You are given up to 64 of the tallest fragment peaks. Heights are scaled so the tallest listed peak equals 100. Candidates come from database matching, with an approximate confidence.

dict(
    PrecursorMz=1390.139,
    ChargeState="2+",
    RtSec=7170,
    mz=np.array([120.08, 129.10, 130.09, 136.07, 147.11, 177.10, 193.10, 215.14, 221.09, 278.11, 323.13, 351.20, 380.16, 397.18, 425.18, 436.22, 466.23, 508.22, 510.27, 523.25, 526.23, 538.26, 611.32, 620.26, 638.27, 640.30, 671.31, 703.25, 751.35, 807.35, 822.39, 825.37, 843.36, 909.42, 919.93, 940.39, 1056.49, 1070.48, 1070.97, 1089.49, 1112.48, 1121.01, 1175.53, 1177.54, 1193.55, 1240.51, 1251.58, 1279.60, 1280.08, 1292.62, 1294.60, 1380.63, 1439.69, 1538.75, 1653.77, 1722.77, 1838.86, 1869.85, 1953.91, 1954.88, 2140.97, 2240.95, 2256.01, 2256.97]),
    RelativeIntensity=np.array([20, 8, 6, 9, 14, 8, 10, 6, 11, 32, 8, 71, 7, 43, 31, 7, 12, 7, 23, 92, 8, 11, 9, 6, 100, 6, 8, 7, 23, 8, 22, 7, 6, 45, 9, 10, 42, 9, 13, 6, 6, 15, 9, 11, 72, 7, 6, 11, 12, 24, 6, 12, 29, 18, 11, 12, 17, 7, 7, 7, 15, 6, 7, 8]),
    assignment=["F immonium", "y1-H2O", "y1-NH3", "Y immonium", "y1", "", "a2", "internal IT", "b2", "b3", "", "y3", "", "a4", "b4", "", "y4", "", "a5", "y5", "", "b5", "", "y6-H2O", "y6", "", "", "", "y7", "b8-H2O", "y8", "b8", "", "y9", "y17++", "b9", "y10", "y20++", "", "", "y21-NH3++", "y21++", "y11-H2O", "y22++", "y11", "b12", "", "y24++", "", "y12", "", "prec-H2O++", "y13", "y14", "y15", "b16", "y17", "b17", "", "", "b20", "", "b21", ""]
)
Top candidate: GYGFITGEDGQDVFVHFSAIN[+0.9840]GDGFK with an M+1 precursor
Posterior probability: 90%
Lower-ranked matches: n/a
Modified residues: deamidation on N21; Explained intensity: 87%; Bonds covered: 21 of 25; Source protein: Cold-shock protein (GXM18_07700, A0ABX6J5K1); Protein positions: 14-39; Species: Blautia producta; Precursor neutral mass: 2778.263 Da (M+1 peak)

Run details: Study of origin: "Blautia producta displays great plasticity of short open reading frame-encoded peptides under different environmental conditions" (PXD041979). Sample species: Blautia producta ATCC 27340 = DSM 2950. Experimental condition: strain: DSM 2950; genome: CP039126; material: cells; time: exponential phase; medium: YCFA; extract: low-molecular-weight fraction, basic depletion (ACN/TEAB). Protein digestion was performed with trypsin. Frag. method: HCD.